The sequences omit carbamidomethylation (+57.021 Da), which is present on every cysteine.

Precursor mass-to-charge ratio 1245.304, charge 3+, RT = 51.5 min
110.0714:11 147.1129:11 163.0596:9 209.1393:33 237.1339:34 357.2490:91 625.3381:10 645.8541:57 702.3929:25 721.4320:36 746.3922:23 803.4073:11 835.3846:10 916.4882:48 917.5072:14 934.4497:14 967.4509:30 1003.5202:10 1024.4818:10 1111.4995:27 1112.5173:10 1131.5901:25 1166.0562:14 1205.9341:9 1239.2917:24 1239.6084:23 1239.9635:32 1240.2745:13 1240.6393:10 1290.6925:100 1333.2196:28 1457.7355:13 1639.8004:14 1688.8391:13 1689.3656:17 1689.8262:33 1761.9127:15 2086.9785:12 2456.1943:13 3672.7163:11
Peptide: LRGQYQGLSQDPNSLSNLDQDLPNNMIHQVPIK picked at isotope +1
P(correct): 0.85
Modified residues: none
Elemental formula: C160H258N48O53S
Explained intensity: 57%
Cleavages seen: 14 of 32
From protein: UDP-glucose:glycoprotein glucosyltransferase 1 (UGGT1, Q9NYU2)
Protein's organism: Homo sapiens
Residues whose order the peaks leave open: L1-Q4, Y5-Q6, D11-N13, S14-L18, Q20-D21, P23-I27, H28-V30, P31-I32
Fragment annotation: 147.1129 (y1) | 357.2490 (y3) | 721.4320 (y6) | 1290.6925 (y11) | 645.8541 (y11++) | 702.3929 (y12++) | 1761.9127 (y15) | 1639.8004 (y29++) | 746.3922 (b6) | 803.4073 (b7) | 916.4882 (b8) | 1003.5202 (b9) | 1131.5901 (b10) | 1457.7355 (b13) | 2086.9785 (b19) | 1688.8391 (b30++) | 1239.2917 (precursor-NH3+++) | 110.0714 (imm. H)

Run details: The origin of the sample is Homo sapiens. Digestion of the proteins employed trypsin. Ions fragmented via HCD.